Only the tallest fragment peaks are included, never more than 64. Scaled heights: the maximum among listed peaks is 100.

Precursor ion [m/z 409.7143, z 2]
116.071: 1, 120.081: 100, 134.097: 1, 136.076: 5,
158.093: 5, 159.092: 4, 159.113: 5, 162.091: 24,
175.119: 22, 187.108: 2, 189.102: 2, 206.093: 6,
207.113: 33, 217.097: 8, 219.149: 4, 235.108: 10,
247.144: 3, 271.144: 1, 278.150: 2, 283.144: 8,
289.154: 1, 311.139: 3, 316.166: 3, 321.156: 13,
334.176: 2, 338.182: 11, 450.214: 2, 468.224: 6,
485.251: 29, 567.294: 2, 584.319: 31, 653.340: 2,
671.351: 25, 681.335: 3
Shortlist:
1. FSVFYR | 99%
Mods: none; Chemical formula: C41H55N9O9; Observed mass: 817.414 Da; Residues the ladder does not order: none
Ions assigned:
120.081 F immonium
136.076 Y immonium
158.093 y1-NH3
159.113 int(SV-CO)
175.119 y1
187.108 int(SV)
207.113 a2
217.097 b2-H2O
219.149 int(VF-CO)
235.108 b2
247.144 int(VF)
283.144 int(FY-CO)
311.139 int(FY)
316.166 b3-H2O
321.156 y2-NH3
334.176 b3
338.182 y2
468.224 y3-NH3
485.251 y3
567.294 y4-NH3
584.319 y4
653.340 y5-H2O
671.351 y5

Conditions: Organism: Homo sapiens. The protease here was trypsin. The fragmentation method was HCD.